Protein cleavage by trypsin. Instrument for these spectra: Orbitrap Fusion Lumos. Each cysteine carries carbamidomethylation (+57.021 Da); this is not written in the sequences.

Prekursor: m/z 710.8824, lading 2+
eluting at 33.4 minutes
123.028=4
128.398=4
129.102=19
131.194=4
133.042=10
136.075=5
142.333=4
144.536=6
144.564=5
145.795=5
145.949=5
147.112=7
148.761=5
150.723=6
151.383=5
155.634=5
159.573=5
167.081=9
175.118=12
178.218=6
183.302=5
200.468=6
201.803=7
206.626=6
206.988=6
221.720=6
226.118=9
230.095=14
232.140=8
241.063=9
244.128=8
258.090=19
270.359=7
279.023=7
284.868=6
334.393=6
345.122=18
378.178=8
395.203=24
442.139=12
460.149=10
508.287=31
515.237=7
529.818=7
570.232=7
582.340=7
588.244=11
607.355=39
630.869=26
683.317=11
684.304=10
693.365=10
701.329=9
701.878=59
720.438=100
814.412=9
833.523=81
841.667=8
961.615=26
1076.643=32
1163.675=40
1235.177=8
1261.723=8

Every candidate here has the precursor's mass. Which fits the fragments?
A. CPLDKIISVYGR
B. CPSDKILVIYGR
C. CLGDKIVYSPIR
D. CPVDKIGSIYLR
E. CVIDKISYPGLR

B: CPSDKILVIYGR.

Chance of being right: 0.99
Peak identities: 175.118 -> y1 | 232.140 -> y2 | 395.203 -> y3 | 508.287 -> y4 | 607.355 -> y5 | 720.438 -> y6 | 833.523 -> y7 | 961.615 -> y8 | 1076.643 -> y9 | 1163.675 -> y10 | 582.340 -> y10++ | 630.869 -> y11++ | 258.090 -> b2 | 345.122 -> b3 | 460.149 -> b4 | 588.244 -> b5 | 701.329 -> b6 | 814.412 -> b7 | 378.178 -> y3-NH3 | 529.818 -> y9-H2O++ | 442.139 -> b4-H2O | 570.232 -> b5-H2O | 683.317 -> b6-H2O | 684.304 -> b6-NH3 | 133.042 -> a1 | 230.095 -> a2 | 701.878 -> precursor-H2O++ | 244.128 -> int DK | 136.075 -> imm. Y